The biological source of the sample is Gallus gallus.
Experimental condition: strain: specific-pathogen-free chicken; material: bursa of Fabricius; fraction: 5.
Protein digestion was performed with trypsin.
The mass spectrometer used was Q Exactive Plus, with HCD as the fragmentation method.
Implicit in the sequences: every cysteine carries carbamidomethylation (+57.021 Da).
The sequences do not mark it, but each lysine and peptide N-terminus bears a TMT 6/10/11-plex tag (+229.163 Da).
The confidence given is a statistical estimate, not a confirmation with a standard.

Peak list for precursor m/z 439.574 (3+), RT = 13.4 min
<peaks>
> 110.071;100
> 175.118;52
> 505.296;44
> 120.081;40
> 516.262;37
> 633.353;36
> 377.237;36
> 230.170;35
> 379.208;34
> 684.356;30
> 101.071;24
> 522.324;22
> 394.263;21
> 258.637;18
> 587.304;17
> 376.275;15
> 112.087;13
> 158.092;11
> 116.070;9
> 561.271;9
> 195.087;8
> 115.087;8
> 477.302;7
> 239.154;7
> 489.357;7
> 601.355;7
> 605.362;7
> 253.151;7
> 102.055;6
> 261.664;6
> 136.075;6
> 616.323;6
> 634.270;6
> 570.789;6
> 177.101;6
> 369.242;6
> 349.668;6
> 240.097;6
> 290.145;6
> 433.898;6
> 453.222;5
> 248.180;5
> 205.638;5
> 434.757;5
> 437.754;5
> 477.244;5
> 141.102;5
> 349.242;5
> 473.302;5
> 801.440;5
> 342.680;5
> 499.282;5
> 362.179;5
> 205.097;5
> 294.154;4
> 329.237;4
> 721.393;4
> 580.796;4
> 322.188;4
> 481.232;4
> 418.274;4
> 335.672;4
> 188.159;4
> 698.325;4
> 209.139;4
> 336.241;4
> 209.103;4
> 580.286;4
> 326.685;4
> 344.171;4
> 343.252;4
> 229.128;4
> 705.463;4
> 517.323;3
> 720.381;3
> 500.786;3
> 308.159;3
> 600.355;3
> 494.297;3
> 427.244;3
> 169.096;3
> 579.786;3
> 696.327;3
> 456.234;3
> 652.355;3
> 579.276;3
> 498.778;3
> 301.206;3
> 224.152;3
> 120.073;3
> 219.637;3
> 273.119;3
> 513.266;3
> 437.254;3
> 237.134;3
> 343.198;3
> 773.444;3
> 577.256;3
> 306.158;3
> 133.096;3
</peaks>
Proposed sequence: FQQPAHGFR
Chance of being right: 99%
Molecular formula: C58[13C]4H90N17[15N]O14
Theoretical neutral mass: 1315.6988 Da
Matched intensity: 64%
Bond coverage: 8 of 8
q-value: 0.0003
Protein match: RING-type E3 ubiquitin transferase (MUL1L, A0A8V0YSN4)
Protein positions: 241-249
Taxon: Gallus gallus
Observed mass: 1315.700 Da
Order taken from the database: none
Annotation: imm H 110.071 | y1+ 175.118 | b2+ 505.296 | imm F 120.081 | y4+ 516.262 | b3+ 633.353 | b1+ 377.237 | cleaved tag 230.170 | y3+ 379.208 | y6+ 684.356 | imm Q 101.071 | y4++ 258.637 | y5+ 587.304 | imm R-NH3 112.087 | y1-NH3+ 158.092 | internal HG 195.087 | a2+ 477.302 | a3+ 605.362 | b3-NH3+ 616.323 | internal GF-CO 177.101 | precursor-NH3+++ 433.898 | internal PA-CO 141.102 | a1+ 349.242 | b5+ 801.440 | y6++ 342.680 | y3-NH3+ 362.179 | internal GF 205.097 | y5++ 294.154 | y2+ 322.188 | internal AH 209.103 | internal PA 169.096 | a5+ 773.444